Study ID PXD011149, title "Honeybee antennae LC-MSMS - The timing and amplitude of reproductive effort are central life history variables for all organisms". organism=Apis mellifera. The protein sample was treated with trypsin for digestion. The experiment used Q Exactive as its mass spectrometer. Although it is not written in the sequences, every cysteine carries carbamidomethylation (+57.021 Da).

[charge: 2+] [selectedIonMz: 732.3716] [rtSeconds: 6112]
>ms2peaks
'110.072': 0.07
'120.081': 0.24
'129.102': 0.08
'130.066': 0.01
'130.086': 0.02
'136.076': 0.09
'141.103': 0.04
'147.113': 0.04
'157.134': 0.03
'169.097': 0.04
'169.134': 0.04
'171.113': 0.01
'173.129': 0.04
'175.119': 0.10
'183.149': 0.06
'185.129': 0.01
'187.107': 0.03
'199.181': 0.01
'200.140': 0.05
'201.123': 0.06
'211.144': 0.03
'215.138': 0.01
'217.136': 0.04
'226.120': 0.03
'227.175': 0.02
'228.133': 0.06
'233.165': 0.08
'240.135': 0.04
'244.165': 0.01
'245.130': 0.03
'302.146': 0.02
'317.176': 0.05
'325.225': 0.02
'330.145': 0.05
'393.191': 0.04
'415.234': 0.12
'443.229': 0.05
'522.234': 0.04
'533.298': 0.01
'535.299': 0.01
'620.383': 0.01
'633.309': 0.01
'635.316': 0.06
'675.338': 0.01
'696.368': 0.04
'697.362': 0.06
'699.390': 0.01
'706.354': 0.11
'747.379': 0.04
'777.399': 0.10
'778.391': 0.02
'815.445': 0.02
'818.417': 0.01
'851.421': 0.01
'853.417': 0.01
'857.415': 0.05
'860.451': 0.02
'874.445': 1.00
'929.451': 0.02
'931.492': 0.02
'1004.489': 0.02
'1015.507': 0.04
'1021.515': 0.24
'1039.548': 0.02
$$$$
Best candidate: (pyro)-QAFIFPAAIESMR
Confidence in the match: 0.99
Other candidates: nothing close
PTMs: cyclisation to pyroglutamate on the N-terminus; Elemental formula: C68H102N16O18S; Calculated monoisotopic mass: 1462.7279 Da; Error: +0.5 ppm; Bonds covered: 9 of 12; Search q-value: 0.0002; Source protein: ER membrane protein complex subunit 1 (LOC552077, A0A7M7LMY1); Organism: Apis mellifera; Measured neutral mass: 1462.729 Da; Order taken from the database: Q1-F3, S11-M12
Peaks accounted for:
120.081: imm F
141.103: PA-CO internal
157.134: AI-CO internal
169.097: PA internal
175.119: y1
185.129: AI internal
240.135: PAA internal
245.130: FP internal
302.146: a3
330.145: b3
393.191: y3
415.234: a4
443.229: b4
522.234: y4
635.316: y5
706.354: y6
777.399: y7
857.415: y8-NH3
874.445: y8
1004.489: y9-NH3
1021.515: y9